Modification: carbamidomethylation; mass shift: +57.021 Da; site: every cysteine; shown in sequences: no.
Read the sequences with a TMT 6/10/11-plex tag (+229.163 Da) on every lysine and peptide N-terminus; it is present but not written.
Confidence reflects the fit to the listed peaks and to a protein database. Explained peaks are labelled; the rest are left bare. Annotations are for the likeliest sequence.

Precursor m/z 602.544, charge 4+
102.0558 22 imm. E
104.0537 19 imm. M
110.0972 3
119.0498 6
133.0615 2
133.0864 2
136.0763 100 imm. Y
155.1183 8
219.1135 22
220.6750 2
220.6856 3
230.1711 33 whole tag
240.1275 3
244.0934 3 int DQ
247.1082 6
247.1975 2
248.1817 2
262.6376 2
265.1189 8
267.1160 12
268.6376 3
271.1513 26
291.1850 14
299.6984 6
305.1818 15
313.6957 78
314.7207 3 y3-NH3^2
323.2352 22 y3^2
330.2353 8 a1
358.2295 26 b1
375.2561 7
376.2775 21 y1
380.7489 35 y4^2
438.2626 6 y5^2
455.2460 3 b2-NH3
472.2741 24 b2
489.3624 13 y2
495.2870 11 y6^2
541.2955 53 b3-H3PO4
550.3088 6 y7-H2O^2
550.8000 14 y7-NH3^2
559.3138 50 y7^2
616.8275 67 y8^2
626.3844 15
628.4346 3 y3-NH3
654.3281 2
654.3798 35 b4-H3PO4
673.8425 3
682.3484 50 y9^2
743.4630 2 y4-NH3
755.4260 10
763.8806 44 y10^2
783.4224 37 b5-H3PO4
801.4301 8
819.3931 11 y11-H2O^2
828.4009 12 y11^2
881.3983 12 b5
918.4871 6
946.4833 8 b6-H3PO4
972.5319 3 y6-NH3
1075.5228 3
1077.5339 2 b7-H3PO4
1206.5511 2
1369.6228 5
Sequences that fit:
1. QNS(ph)LEYMDQNDDRLK (0.99)
Mods: phosphorylation on S3 | Molecular formula: C92[13C]8H162N25[15N]2O37PS | Cleavages seen: 13 of 14 | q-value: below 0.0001 | Protein's organism: Mus musculus | Observed mass: 2406.147 Da | Order taken from the database: S3-L4

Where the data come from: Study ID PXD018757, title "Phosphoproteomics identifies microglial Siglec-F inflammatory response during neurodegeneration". The biological source of the sample is Mus musculus. Recorded for this sample: method: TMT labelled, phosphopeptide enrichment, LC-MS/MS. The peptides come from proteins digested with trypsin. The method of fragmentation was HCD.